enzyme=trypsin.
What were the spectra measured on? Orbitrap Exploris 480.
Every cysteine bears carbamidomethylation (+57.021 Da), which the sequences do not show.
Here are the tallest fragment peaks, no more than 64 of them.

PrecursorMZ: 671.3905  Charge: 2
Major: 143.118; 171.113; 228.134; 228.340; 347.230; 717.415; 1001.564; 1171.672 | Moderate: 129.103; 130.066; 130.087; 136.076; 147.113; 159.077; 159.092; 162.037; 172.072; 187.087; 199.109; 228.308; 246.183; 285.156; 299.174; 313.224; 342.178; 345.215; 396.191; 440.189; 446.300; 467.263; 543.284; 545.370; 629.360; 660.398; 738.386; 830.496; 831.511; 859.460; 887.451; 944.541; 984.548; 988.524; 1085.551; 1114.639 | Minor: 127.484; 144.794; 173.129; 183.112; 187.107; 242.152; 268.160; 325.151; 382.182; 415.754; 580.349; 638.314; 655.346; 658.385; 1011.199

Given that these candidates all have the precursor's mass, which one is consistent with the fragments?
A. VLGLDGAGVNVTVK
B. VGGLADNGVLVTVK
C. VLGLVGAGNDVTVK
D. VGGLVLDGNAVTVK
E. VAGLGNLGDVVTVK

E = VAGLGNLGDVVTVK. Matched fragment ions of the b and y series: 4 for A, 5 for B, 4 for C, 4 for D and 15 for E.

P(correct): 99%
Annotated peaks:
m/z 1001.564: y10
m/z 717.415: y7
m/z 228.134: b3
m/z 143.118: a2
m/z 171.113: b2
m/z 1171.672: y12
m/z 347.230: y3
m/z 830.496: y8
m/z 446.300: y4
m/z 944.541: y9
m/z 147.113: y1
m/z 285.156: int LGN
m/z 660.398: y6
m/z 129.103: y1-H2O
m/z 246.183: y2
m/z 545.370: y5
m/z 130.087: y1-NH3
m/z 984.548: y10-NH3
m/z 342.178: int GLGN
m/z 1114.639: y11
m/z 299.174: int AGLG
m/z 172.072: int GN
m/z 242.152: int AGL
m/z 415.754: y8²⁺